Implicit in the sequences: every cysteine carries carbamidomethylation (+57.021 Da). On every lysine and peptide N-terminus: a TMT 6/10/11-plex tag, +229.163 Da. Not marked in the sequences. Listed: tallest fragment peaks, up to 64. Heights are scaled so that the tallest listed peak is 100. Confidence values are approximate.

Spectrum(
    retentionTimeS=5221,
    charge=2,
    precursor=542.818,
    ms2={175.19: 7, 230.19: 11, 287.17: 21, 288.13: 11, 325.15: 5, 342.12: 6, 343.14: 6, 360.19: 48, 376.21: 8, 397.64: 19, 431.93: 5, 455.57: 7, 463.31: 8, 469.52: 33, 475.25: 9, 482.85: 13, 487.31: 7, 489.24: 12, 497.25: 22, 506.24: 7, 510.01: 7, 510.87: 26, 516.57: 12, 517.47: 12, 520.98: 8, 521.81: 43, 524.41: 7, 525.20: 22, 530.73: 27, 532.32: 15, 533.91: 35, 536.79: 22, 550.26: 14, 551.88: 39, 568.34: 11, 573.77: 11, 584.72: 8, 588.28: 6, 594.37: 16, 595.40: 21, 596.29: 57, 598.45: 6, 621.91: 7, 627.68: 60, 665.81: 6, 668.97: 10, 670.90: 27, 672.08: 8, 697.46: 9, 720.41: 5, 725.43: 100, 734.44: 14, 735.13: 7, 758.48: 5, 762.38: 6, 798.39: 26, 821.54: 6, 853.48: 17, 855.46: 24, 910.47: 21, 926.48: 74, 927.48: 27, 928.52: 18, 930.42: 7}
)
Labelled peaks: y1 +R = 175.19; y3 +QG = 360.19; y4 +E = 489.24; y5 +V = 588.28; y7 +PL = 798.39; b1 +G = 287.17; b3 +PL = 497.25; b4 +V = 596.29; b5 +E = 725.43; b6 +Q = 853.48; b7 +G = 910.47; y3-NH3 = 343.14; a4 = 568.34; a5 = 697.46; p-H2O++ = 533.91
Proposed peptides:
  GPLVEQGR 99%
Modified residues: only the fixed ones | Theoretical neutral mass: 1083.6239 Da | Bonds covered: 6 of 7 | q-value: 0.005 | Measured neutral mass: 1083.621 Da | Cleavage: one end was not made by the enzyme | Order not fixed by the main ion series: P2-L3

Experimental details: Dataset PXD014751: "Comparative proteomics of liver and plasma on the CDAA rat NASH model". Sample source (organism): Rattus norvegicus. Recorded for this sample: strain: Han Wistar (RjHan:WI); time: 12 weeks on diet; diet: CDAA and CSAA animals mixed in one TMT plex. Digest: trypsin. Instrument: Orbitrap Fusion Lumos (fragmentation by CID). The fragment scans are low resolution (about ±0.5 m/z).